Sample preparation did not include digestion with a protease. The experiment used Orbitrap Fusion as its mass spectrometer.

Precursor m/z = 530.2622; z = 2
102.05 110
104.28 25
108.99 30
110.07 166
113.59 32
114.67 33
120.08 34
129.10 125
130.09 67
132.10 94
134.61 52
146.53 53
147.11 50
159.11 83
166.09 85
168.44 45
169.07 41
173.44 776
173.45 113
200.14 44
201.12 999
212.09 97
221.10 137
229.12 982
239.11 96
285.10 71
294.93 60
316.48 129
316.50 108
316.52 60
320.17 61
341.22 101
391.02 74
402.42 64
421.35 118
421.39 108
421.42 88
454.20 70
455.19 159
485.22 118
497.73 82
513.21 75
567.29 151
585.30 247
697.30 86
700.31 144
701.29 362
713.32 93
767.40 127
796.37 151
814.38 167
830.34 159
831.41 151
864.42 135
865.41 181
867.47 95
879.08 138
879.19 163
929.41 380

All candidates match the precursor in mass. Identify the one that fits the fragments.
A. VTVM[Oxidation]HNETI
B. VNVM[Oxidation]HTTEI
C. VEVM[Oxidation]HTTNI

Choice C (VEVM[Oxidation]HTTNI).

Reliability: confident, 99%
What each peak is: imm. E = 102.05, imm. H = 110.07, y1 = 132.10, a2 = 201.12, b2 = 229.12, int(VM[Oxidation]HT) = 485.22, int(EVM[Oxidation]H) = 513.21, y5-H2O = 567.29, y5 = 585.30, b6 = 713.32, y7-CH4SO = 767.40, b7-H2O = 796.37, b7 = 814.38, y7 = 831.41, b8-CH4SO = 864.42